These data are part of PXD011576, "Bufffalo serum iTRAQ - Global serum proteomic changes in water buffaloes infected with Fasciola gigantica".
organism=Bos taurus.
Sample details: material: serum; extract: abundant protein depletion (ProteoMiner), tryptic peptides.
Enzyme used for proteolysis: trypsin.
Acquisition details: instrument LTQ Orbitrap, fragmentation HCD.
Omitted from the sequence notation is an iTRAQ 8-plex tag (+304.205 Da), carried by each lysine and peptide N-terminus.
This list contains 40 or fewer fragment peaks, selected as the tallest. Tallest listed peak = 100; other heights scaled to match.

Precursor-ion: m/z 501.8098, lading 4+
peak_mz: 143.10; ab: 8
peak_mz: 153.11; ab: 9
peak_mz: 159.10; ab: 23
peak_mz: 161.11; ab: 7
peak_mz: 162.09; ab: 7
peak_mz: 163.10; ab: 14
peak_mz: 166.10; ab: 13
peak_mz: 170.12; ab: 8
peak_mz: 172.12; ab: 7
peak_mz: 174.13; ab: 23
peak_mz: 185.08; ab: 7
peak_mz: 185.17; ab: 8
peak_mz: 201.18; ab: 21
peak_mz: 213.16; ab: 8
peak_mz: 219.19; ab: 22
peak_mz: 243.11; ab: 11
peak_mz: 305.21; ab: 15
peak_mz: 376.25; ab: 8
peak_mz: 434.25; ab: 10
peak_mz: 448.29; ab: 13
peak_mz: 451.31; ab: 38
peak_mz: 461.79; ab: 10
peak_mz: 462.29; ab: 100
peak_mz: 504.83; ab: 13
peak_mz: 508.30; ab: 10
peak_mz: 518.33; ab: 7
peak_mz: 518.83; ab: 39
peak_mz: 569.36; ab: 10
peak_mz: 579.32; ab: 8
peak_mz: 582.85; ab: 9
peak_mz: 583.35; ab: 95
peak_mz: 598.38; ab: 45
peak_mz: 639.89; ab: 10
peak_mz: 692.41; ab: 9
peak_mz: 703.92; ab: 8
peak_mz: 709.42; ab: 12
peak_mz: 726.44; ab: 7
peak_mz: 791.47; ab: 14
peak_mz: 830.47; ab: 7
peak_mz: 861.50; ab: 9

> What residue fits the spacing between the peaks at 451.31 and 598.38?
gap=147.07; residue=phenylalanine (F); residue mass=147.07

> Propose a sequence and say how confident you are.
EGKIEIQFK - 0.99

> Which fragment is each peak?
462.29: b3++ | 583.35: b5++ | 598.38: y2 | 518.83: b4++ | 451.31: y1 | 305.21: whole tag | 709.42: y3-NH3 | 639.89: b6++ | 434.25: b1 | 703.92: b7++ | 726.44: y3

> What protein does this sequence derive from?
Vitamin K-dependent protein S (PROS1, P07224), residues 356 to 364.

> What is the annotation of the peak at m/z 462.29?
m/z 462.29 corresponds to b3++, i.e. the first 3 residues (EGK), charge 2+.